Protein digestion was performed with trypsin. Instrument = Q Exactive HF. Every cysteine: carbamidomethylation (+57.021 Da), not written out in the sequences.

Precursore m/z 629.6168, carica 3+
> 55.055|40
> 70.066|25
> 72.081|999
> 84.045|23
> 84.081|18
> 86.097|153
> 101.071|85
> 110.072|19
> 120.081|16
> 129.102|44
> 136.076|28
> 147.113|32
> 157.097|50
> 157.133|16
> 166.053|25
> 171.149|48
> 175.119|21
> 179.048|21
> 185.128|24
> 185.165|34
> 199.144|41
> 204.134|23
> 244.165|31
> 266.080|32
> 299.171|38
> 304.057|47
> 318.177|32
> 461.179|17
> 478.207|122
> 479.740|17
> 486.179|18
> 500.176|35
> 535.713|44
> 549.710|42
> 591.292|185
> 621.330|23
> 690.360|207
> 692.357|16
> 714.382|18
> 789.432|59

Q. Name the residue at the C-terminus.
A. Lysine, K.

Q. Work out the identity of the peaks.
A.
72.081: V immonium
84.045: E-H2O immonium
84.081: K-NH3 immonium
86.097: L/I immonium
110.072: H immonium
129.102: a2
147.113: y1
157.097: b2
171.149: internal-VV-CO
199.144: internal-VV
204.134: y2
318.177: y3
461.179: y4-NH3
478.207: y4
500.176: b9++
549.710: b10++
591.292: y5
690.360: y6
789.432: y7

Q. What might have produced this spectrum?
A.
1. VGDEEHDGCVVVICNGK (very strong)